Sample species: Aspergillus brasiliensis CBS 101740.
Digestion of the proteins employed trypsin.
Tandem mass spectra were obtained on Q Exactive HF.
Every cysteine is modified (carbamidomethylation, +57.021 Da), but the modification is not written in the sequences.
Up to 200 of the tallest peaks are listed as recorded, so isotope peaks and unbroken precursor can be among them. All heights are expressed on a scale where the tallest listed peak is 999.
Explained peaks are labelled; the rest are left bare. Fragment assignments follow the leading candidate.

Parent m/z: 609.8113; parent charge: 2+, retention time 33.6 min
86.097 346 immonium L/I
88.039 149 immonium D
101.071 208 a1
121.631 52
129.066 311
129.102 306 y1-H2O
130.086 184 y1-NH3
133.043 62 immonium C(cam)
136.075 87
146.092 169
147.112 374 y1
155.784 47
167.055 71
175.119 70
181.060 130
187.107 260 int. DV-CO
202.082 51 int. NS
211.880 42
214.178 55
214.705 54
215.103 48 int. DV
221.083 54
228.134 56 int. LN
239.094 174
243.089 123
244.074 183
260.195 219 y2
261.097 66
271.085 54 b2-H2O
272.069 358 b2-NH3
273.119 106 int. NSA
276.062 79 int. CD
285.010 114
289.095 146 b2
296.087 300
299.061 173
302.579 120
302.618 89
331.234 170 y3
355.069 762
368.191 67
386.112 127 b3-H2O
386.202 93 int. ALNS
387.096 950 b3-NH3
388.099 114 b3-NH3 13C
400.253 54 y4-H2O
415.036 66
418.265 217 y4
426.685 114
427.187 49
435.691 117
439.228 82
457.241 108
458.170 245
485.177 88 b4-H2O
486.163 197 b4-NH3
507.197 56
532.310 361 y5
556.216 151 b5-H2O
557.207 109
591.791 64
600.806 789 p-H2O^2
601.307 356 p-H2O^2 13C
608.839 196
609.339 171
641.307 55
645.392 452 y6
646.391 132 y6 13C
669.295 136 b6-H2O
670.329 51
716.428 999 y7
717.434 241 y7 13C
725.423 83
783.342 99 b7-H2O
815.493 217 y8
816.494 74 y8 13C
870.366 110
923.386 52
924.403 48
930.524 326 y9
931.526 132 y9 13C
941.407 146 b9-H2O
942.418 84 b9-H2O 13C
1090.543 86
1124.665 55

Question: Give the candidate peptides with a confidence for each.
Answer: QCDVALNSALK - near certain, 99%

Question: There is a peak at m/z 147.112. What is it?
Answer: The annotation at m/z 147.112 is y1, which stands for the last residue (K), charge 1+.